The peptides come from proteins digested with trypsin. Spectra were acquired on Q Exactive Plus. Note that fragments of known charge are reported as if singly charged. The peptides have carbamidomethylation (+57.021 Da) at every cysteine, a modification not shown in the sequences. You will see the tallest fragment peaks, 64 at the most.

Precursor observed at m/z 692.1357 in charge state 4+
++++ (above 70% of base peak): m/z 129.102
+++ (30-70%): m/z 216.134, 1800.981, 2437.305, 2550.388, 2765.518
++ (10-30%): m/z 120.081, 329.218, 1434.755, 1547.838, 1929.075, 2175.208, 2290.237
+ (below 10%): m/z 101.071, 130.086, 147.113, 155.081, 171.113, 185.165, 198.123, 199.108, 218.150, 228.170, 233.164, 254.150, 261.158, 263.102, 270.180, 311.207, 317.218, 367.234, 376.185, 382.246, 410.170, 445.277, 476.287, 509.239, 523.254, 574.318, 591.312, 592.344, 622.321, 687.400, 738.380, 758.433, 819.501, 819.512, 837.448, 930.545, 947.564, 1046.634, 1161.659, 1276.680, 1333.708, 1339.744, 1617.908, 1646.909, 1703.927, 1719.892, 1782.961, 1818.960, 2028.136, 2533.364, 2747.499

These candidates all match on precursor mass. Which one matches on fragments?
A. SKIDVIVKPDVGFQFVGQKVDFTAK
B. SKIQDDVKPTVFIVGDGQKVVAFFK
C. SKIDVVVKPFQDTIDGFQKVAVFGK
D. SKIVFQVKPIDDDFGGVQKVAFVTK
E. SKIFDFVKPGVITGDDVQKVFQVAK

Answer: E

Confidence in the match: 99%
Fragment ions: 101.07 -> Q immonium; 120.08 -> F immonium; 129.10 -> y1-H2O; 130.09 -> y1-NH3; 147.11 -> y1; 155.08 -> internal-PG; 171.11 -> internal-VA; 198.12 -> b2-H2O; 199.11 -> b2-NH3; 216.13 -> b2; 218.15 -> y2; 228.17 -> internal-VK; 233.16 -> internal-IF-CO; 254.15 -> internal-PGV; 261.16 -> internal-IF; 263.10 -> internal-FD; 270.18 -> internal-GVI; 311.21 -> b3-H2O; 317.22 -> y3; 329.22 -> b3; 367.23 -> internal-PGVI; 376.19 -> internal-IFD; 382.25 -> internal-VKPG; 410.17 -> internal-FDF; 445.28 -> y4; 476.29 -> b4; 509.24 -> internal-FDFV; 523.25 -> internal-IFDF; 591.31 -> b5; 592.34 -> y5; 738.38 -> b6; 819.51 -> y7; 837.45 -> b7; 930.55 -> y8-NH3; 947.56 -> y8; 1046.63 -> y9; 1161.66 -> y10; 1276.68 -> y11; 1333.71 -> y12; 1339.74 -> y24++; 1434.76 -> y13; 1547.84 -> y14; 1646.91 -> y15; 1703.93 -> y16; 1719.89 -> b16; 1782.96 -> y17-H2O; 1800.98 -> y17; 1818.96 -> b17; 1929.08 -> y18; 2028.14 -> y19; 2175.21 -> y20; 2290.24 -> y21; 2437.31 -> y22; 2533.36 -> y23-NH3; 2550.39 -> y23; 2765.52 -> precursor